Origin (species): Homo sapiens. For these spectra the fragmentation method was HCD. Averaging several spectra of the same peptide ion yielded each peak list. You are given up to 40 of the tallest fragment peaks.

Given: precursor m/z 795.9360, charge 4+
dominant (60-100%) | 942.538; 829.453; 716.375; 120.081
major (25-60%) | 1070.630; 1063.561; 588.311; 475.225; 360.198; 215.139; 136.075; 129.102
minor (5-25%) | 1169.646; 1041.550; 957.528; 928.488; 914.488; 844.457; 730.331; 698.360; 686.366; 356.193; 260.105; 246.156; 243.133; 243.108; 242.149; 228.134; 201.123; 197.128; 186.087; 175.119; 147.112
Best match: KTIDDLKNQILNLTTDNANILLQIDNAR, highly likely
Mods: none
Calculated monoisotopic mass: 3179.7150 Da
Protein: Keratin, type I cytoskeletal 10 (KRT10, P13645)
Location: 201-228
Order not shown by the fragments: K1-L6, K7-I10, L11-N19
Fragment ions: 175.119 is y1, 186.087 is int NA, 197.128 is int TI-H2O, 215.139 is int TI, 228.134 is int LN, 242.149 is int QI, 243.108 is int NQ, 246.156 is y2, 356.193 is int NQI, 360.198 is y3, 475.225 is y4, 588.311 is y5, 686.366 is b6, 698.360 is y6-H2O, 716.375 is y6, 829.453 is y7, 942.538 is y8, 1063.561 is b19^2, 1169.646 is b10